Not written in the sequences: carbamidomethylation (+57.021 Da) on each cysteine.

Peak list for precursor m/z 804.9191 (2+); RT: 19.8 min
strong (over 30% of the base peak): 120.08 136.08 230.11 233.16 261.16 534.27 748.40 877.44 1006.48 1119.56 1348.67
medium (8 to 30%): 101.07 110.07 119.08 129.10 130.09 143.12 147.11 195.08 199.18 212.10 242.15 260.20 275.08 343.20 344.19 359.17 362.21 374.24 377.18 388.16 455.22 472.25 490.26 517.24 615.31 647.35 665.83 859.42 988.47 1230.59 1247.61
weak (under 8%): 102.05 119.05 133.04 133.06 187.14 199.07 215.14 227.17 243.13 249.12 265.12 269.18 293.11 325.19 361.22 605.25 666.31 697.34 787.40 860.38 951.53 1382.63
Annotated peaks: 147.11 = y1 +K, 260.20 = y2 +L, 374.24 = y3 +N, 534.27 = y4 +C, 647.35 = y5 +L, 748.40 = y6 +T, 877.44 = y7 +E, 1006.48 = y8 +E, 1119.56 = y9 +L, 1348.67 = y11 +TQ, 261.16 = b2 +LF, 362.21 = b3 +T, 490.26 = b4 +Q, 129.10 = y1-H2O, 130.09 = y1-NH3, 517.24 = y4-NH3, 859.42 = y7-H2O, 988.47 = y8-H2O, 1230.59 = y10-NH3, 615.31 = y10-H2O²⁺, 665.83 = y11-H2O²⁺, 344.19 = b3-H2O, 472.25 = b4-H2O, 233.16 = a2, 187.14 = int TL-CO, 212.10 = int TQ-H2O, 215.14 = int TL, 230.11 = int TQ, 242.15 = int QL, 243.13 = int LE, 249.12 = int FT, 275.08 = int CN, 325.19 = int TQL-H2O, 343.20 = int TQL, 359.17 = int FTQ-H2O, 377.18 = int FTQ, 388.16 = int LCN, 101.07 = Q immonium, 102.05 = E immonium, 120.08 = F immonium, 133.04 = C(cam) immonium
Proposed peptide: LFTQLEETLCNLK (0.99)
Modified residues: only the fixed ones
Monoisotopic mass: 1607.8229 Da
Protein: WD40 repeat-containing protein (DDB_G0293070, Q54CB5)
Taxon: Dictyostelium discoideum
Neutral mass: 1607.824 Da
Residues whose order the peaks leave open: L1-F2

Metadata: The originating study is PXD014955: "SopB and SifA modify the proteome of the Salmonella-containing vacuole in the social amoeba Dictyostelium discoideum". Species listed for the study: Dictyostelium discoideum and Salmonella enterica subsp. enterica serovar Typhimurium str. 14028S. Sample details: fraction: gel slice 2. Proteolysis was carried out with trypsin. How were the spectra acquired? On Q Exactive, using HCD.